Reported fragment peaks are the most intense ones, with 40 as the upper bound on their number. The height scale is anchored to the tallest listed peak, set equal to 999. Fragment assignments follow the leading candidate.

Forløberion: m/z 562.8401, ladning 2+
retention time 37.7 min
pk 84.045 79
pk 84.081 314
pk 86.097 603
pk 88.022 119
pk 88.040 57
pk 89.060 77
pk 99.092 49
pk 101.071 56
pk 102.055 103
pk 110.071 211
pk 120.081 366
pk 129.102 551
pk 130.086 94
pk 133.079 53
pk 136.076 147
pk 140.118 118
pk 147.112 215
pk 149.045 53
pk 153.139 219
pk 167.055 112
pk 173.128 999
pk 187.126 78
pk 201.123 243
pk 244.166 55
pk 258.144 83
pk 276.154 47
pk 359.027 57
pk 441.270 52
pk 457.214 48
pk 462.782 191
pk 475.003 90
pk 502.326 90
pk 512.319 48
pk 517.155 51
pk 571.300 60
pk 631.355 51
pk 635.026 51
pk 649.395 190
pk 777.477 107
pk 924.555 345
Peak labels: E-H2O immonium (84.045), K-NH3 immonium (84.081), L/I immonium (86.097), E immonium (102.055), F immonium (120.081), y1-H2O (129.102), y1-NH3 (130.086), y1 (147.112), a2 (173.128), b2 (201.123), y2-H2O (258.144), y2 (276.154), y7++ (462.782), y4 (502.326), y8++ (512.319), y5 (649.395), y6 (777.477), y7 (924.555)
Best hit: TVFKFLLEK
Posterior probability: 99%
Modifications: none
Cleavages seen: 7 of 8
Protein: TPR and ankyrin repeat-containing protein 1 (TRANK1, O15050)
Neutral mass: 1123.666 Da
Order taken from the database: none

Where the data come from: The sample was obtained from Homo sapiens. Experimental condition: material: kidney tumour tissue; clinical group: renal cell carcinoma; extract: HLA class I immunopeptides (W6/32 immunoprecipitation); fraction: 7. No protease was used to prepare these peptides. Measured on Q Exactive HF.